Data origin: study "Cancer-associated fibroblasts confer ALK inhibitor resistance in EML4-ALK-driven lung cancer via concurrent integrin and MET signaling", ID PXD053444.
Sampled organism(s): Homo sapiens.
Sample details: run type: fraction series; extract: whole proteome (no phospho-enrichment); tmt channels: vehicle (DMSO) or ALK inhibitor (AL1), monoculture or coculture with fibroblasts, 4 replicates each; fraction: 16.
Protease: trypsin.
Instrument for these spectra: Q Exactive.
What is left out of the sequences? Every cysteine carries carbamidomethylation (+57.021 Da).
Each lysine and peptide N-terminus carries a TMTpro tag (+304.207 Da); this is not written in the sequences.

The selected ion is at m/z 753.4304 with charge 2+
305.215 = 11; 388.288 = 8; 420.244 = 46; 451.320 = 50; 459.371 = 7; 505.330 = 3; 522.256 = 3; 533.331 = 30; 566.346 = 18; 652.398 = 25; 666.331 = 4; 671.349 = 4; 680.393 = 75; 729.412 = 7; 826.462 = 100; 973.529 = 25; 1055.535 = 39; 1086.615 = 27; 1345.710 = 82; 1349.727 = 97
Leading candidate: DLFPYDK
Confidence in the match: 0.99
PTMs: only the fixed ones
Formula: C59[13C]14H110N10[15N]4O19
Theoretical neutral mass: 1504.8423 Da
Error: +2.6 ppm
Intensity explained: 64%
Cleavages seen: 6 of 6
From protein: Hepatoma-derived growth factor-related protein 2 (HDGFL2, Q7Z4V5)
Residues: 57-63
Organism: Homo sapiens
Residues whose order the peaks leave open: none
Labelled peaks:
305.215 = 11 [whole tag]; 388.288 = 8 [n/a]; 420.244 = 46 [b1]; 451.320 = 50 [y1]; 459.371 = 7 [n/a]; 505.330 = 3 [a2]; 522.256 = 3 [n/a]; 533.331 = 30 [n/a]; 566.346 = 18 [y2]; 652.398 = 25 [a3]; 666.331 = 4 [n/a]; 671.349 = 4 [n/a]; 680.393 = 75 [b3]; 729.412 = 7 [y3]; 826.462 = 100 [y4]; 973.529 = 25 [y5]; 1055.535 = 39 [b6]; 1086.615 = 27 [y6]; 1345.710 = 82 [n/a]; 1349.727 = 97 [n/a]